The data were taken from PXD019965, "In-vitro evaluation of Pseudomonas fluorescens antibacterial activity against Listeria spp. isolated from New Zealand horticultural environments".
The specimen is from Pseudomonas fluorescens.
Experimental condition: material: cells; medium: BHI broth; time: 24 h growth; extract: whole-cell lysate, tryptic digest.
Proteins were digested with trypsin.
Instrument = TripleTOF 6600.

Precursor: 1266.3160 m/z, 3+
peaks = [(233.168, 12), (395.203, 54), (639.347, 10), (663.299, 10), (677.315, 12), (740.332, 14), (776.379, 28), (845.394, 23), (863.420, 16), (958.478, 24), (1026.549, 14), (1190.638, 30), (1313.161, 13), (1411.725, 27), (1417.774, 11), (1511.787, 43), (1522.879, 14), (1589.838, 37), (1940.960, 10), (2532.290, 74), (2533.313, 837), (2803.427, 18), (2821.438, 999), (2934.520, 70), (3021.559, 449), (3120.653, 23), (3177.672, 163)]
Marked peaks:
233.168: a2
395.203: y3
677.315: b6
740.332: y6
776.379: b7
845.394: b8-18
863.420: b8
958.478: b9-18
1313.161: y22^2
1940.960: y16
2803.427: y24-18
2821.438: y24
2934.520: y25
3021.559: y26
3120.653: y27
3177.672: y28
Proposed peptide: IFTEEGVSIPVTVIEIEPNRVTQFKTEETDGYR (prob. 90%)
Formula: C169H266N42O57
Monoisotopic mass: 3795.9207 Da
Precursor error: +1.4 ppm
Bonds covered: 9 of 32
Protein's organism: Pseudomonas fluorescens
Order taken from the database: I1-E5, P10-V11, T12-E17, P18-E27, E28-D30, G31-R33